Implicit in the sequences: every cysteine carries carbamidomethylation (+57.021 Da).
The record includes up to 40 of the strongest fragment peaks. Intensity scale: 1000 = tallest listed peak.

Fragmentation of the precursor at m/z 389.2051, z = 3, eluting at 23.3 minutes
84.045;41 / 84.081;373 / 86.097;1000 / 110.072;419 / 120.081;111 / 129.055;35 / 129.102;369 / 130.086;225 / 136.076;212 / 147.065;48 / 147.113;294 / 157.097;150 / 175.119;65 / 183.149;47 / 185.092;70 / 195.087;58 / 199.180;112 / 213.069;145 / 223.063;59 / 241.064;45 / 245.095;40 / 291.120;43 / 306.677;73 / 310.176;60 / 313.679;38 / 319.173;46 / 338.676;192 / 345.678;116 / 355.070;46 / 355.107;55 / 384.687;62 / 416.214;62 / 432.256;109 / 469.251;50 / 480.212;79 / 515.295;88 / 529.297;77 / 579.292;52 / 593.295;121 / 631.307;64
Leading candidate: IIGNHASYYK [90%]
Precursor mass error: +0.6 ppm | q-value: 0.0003 | From protein: 26S proteasome non-ATPase regulatory subunit 13 (PSMD13, A0A671WTY6) | Position in protein: 167-176 | Species: Sparus aurata | Precursor neutral mass: 1164.593 Da
Annotation:
| m/z | ion |
|---|---|
| 86.097 | imm L/I |
| 110.072 | imm H |
| 84.081 | imm K-NH3 |
| 129.102 | y1-H2O |
| 147.113 | y1 |
| 130.086 | y1-NH3 |
| 136.076 | imm Y |
| 338.676 | b7-NH3^2+ |
| 199.180 | a2 |
| 631.307 | y5 |
| 384.687 | y6^2+ |
| 310.176 | y2 |

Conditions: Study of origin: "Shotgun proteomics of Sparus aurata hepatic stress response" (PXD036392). Sample source (organism): Sparus aurata. Enzyme used for proteolysis: trypsin. The instrument used was Q Exactive.